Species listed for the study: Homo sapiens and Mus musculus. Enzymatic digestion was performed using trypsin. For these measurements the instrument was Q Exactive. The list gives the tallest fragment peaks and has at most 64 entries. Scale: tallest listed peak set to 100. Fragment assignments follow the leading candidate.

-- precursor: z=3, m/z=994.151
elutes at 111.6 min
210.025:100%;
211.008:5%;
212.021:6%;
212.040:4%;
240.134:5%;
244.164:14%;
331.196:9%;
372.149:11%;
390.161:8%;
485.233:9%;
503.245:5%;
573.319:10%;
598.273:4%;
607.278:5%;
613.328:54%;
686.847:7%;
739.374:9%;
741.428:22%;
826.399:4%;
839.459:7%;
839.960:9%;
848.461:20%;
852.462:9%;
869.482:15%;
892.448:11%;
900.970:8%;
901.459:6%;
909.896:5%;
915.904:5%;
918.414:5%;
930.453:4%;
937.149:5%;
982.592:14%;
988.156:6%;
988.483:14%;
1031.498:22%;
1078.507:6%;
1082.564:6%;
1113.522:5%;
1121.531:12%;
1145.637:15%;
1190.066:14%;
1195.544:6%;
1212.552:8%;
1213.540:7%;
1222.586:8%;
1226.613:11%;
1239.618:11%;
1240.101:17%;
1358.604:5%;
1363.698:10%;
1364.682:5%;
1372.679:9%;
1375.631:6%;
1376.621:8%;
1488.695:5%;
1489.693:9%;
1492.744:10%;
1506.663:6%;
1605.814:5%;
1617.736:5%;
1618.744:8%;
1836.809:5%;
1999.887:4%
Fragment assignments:
| m/z | ion |
|---|---|
| 244.164 | y2 |
| 331.196 | y3 |
| 613.328 | y6 |
| 741.428 | y7 |
| 869.482 | y8 |
| 1145.637 | y10 |
| 573.319 | y10++ |
| 1363.698 | y11 |
| 1492.744 | y12 |
| 1605.814 | y13 |
| 1121.531 | y19++ |
| 1190.066 | y20++ |
| 1239.618 | y21++ |
| 390.161 | b4 |
| 503.245 | b5 |
| 739.374 | b7 |
| 826.399 | b8 |
| 1212.552 | b12 |
| 1375.631 | b13 |
| 1488.695 | b14 |
| 1617.736 | b15 |
| 918.414 | b16++ |
| 852.462 | y8-NH3 |
| 372.149 | b4-H2O |
| 485.233 | b5-H2O |
| 1195.544 | b12-NH3 |
| 598.273 | b12-NH3++ |
| 1358.604 | b13-NH3 |
| 909.896 | b16-NH3++ |
| 988.156 | prec-H2O+++ |
| 988.483 | prec-NH3+++ |
| 1618.744 | b15 isotope |
Suggested sequence: SSQSIVHSNGNTYLEW(diox)YLQKPGQSPK (90%)
PTMs: dioxidation on W16 | Calculated monoisotopic mass: 2979.4363 Da | Backbone bonds with an ion: 15 of 25 | Stretches of unproven order: S1-S4, N9-T12, Y17-L18, P21-Q23, P25-K26